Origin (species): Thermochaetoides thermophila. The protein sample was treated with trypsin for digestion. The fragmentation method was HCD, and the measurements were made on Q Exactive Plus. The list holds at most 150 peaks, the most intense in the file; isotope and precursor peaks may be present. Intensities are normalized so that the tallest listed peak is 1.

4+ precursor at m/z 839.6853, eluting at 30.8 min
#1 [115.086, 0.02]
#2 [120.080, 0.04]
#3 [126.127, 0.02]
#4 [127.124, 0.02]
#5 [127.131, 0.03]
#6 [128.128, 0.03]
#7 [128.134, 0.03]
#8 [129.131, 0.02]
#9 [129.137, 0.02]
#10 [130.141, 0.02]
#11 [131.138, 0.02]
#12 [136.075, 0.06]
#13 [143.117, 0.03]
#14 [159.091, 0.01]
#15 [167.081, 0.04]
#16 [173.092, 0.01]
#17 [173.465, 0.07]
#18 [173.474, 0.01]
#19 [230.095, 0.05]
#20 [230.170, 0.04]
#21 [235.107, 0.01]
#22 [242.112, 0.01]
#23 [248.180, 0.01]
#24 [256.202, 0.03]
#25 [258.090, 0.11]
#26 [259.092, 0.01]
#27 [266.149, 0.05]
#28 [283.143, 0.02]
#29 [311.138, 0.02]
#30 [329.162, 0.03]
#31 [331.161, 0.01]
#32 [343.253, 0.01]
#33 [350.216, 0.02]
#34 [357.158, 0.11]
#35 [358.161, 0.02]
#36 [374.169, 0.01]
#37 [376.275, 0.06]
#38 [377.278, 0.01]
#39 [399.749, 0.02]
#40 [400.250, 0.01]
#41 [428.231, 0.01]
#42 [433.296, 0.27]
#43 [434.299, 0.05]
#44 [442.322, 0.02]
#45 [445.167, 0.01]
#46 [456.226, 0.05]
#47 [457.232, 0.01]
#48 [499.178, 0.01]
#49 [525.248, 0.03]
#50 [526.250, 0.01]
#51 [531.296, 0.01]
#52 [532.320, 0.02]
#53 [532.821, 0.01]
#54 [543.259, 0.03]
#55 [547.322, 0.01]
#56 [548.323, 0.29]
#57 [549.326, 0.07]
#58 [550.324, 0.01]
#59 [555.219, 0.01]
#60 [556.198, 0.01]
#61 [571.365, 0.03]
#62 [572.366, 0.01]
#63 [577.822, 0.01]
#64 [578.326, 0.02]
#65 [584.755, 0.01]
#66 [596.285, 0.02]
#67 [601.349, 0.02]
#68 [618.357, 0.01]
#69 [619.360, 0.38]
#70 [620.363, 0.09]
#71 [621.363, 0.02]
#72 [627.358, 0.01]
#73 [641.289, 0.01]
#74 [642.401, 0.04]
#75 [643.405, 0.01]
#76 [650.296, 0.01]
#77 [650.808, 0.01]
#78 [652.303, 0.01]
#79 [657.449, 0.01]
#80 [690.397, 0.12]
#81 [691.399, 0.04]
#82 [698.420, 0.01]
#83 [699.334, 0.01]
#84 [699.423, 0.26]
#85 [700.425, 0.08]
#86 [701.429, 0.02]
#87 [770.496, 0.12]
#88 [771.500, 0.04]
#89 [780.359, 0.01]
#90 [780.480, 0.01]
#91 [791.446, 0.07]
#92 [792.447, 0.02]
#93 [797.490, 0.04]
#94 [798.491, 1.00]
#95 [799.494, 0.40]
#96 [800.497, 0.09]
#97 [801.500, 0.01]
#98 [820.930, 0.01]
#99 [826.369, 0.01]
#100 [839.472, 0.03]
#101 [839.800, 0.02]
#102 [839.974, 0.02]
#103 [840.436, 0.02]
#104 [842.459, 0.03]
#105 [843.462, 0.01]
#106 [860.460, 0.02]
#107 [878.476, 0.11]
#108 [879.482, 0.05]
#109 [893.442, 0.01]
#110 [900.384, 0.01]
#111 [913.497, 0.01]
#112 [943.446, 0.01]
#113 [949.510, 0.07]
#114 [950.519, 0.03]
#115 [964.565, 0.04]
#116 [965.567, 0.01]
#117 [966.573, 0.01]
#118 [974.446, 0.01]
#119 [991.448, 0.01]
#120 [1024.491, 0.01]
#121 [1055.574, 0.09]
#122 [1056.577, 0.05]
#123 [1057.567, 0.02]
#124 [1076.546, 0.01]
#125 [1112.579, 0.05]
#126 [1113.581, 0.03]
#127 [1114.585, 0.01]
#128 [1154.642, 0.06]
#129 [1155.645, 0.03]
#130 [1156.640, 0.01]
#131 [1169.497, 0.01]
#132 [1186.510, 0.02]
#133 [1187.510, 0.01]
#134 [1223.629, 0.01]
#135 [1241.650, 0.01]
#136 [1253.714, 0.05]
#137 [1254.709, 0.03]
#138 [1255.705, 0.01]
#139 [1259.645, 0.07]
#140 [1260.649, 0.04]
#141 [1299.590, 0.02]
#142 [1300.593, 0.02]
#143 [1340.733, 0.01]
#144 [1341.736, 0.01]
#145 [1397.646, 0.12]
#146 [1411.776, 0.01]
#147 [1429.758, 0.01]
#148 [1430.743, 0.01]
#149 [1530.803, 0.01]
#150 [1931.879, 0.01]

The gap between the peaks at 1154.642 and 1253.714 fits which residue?
With a residue mass of 99.068, valine (V) matches the gap of 99.072.

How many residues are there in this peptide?
30 amino acid residues.

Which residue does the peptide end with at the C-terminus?
Lysine, symbol K.

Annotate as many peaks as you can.
376.275 y1
433.296 y2
548.323 y3
619.360 y4
690.397 y5
791.446 y6
878.476 y7
949.510 y8
1112.579 y9
1259.645 y10
1429.758 y12
1530.803 y13
343.253 b1
442.322 b2
571.365 b3
642.401 b4
699.423 b5
798.491 b6
1055.574 b8
1154.642 b9
1253.714 b10
1340.733 b11
1411.776 b12
531.296 y3-NH3
266.149 y3-NH3 2+
601.349 y4-H2O
860.460 y7-H2O
820.930 y15-H2O 2+
780.480 b6-H2O
770.496 a6
173.092 int(AT)
230.095 int(PC[Carbamidomethyl]-CO)
235.107 int(YA)
258.090 int(PC[Carbamidomethyl])
283.143 int(FY-CO)
311.138 int(FY)
331.161 int(ASTA)
357.158 int(VPC[Carbamidomethyl])
456.226 int(VPC[Carbamidomethyl]V)
543.259 int(PC[Carbamidomethyl]VVS)
120.080 Imm-F
136.075 Imm-Y
230.170 cleaved tag
126.127 tag reporter
127.124 tag reporter
127.131 tag reporter
128.128 tag reporter
128.134 tag reporter
129.131 tag reporter
129.137 tag reporter
130.141 tag reporter
131.138 tag reporter
259.092 int(PC[Carbamidomethyl]) isotope
358.161 int(VPC[Carbamidomethyl]) isotope
377.278 y1 isotope
434.299 y2 isotope
457.232 int(VPC[Carbamidomethyl]V) isotope
549.326 y3 isotope
550.324 y3 2nd isotope
572.366 b3 isotope
620.363 y4 isotope
621.363 y4 2nd isotope
643.405 b4 isotope
691.399 y5 isotope
700.425 b5 isotope
701.429 b5 2nd isotope
771.500 a6 isotope
792.447 y6 isotope
799.494 b6 isotope
800.497 b6 2nd isotope
801.500 b6 3rd isotope
879.482 y7 isotope
950.519 y8 isotope
1056.577 b8 isotope
1113.581 y9 isotope
1114.585 y9 2nd isotope
1155.645 b9 isotope
1156.640 b9 2nd isotope
1254.709 b10 isotope
1255.705 b10 2nd isotope
1260.649 y10 isotope
1341.736 b11 isotope

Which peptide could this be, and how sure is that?
1. [TMT6plex]-IVEAGVPC[Carbamidomethyl]VVSAGNDGATGIFYASTAAN[Deamidated]GK[TMT6plex], probability 0.99

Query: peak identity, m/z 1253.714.
Ion b10 is the peak at m/z 1253.714: the first 10 residues (IVEAGVPCVV), charge 1+.